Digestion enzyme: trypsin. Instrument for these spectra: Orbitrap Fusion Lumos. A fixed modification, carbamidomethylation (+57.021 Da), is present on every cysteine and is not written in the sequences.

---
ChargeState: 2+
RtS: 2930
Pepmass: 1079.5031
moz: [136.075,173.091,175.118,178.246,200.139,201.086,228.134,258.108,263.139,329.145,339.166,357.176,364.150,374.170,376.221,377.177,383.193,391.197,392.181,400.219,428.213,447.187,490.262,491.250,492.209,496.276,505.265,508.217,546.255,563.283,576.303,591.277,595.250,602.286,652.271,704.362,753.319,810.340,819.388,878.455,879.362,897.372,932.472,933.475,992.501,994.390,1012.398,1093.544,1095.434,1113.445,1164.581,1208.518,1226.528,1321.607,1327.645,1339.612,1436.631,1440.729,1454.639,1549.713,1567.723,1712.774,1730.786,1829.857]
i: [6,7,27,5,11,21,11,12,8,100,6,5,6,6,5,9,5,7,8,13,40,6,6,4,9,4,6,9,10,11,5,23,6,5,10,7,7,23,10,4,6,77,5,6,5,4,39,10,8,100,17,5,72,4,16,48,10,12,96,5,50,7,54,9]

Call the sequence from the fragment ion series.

With a charge of 2+, the precursor at m/z 1079.5031 amounts to 2156.992 Da as a neutral molecule.

Stepping through the y ions from the C-terminus, beginning from water plus a proton (19.018):
y1 175.118: +156.100 = R
y3 377.177: +202.059 = perhaps A + M, or D + S (order unknown)
y4 508.217: +131.040 = M
y5 595.250: +87.033 = S
y6 652.271: +57.021 = G
y7 753.319: +101.048 = T
y8 810.340: +57.021 = G
y9 897.372: +87.032 = S
y10 1012.398: +115.026 = D
y11 1113.445: +101.047 = T
y12 1226.528: +113.083 = L/I
y13 1339.612: +113.084 = L/I
y14 1454.639: +115.027 = D
y15 1567.723: +113.084 = L/I
y16 1730.786: +163.063 = Y
y17 1829.857: +99.071 = V
Final y -> MH+: 328.14 = an unresolved gap

b ladder as read from the N-terminus, with a proton (1.007) as the base:
b2 201.086: +200.079 = perhaps A + E (order unknown)
b3 329.145: +128.059 = Q
b4 428.213: +99.068 = V
b5 591.277: +163.064 = Y
b6 704.362: +113.085 = L/I
b7 819.388: +115.026 = D
b8 932.472: +113.084 = L/I

From these steps alone: <gap 200.079>QVYLDLLTDSGTGSM<gap 202.059>R. Any L could be I.

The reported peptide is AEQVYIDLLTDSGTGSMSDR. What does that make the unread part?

200.079 = AE (calculated 200.080)
202.059 = SD (calculated 202.059)
Calculated mass 2156.990 Da; observed 2156.992 Da.

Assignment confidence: 99%
Identified fragments: 136.075 [Imm-Y]; 173.091 [a2]; 175.118 [y1]; 200.139 [int(QV-CO)]; 201.086 [b2]; 228.134 [int(QV)]; 258.108 [int(EQ)]; 263.139 [int(VY)]; 329.145 [b3]; 339.166 [int(EQV-H2O)]; 357.176 [int(EQV)]; 376.221 [int(VYI)]; 377.177 [y3]; 391.197 [int(QVY)]; 392.181 [int(YID)]; 400.219 [a4]; 428.213 [b4]; 491.250 [int(VYID)]; 505.265 [int(YIDL)]; 508.217 [y4]; 563.283 [a5]; 591.277 [b5]; 595.250 [y5]; 652.271 [y6]; 704.362 [b6]; 753.319 [y7]; 810.340 [y8]; 819.388 [b7]; 879.362 [y9-H2O]; 897.372 [y9]; 932.472 [b8]; 994.390 [y10-H2O]; 1012.398 [y10]; 1095.434 [y11-H2O]; 1113.445 [y11]; 1208.518 [y12-H2O]; 1226.528 [y12]; 1321.607 [y13-H2O]; 1339.612 [y13]; 1436.631 [y14-H2O]; 1454.639 [y14]; 1549.713 [y15-H2O]; 1567.723 [y15]; 1712.774 [y16-H2O]; 1730.786 [y16]; 1829.857 [y17]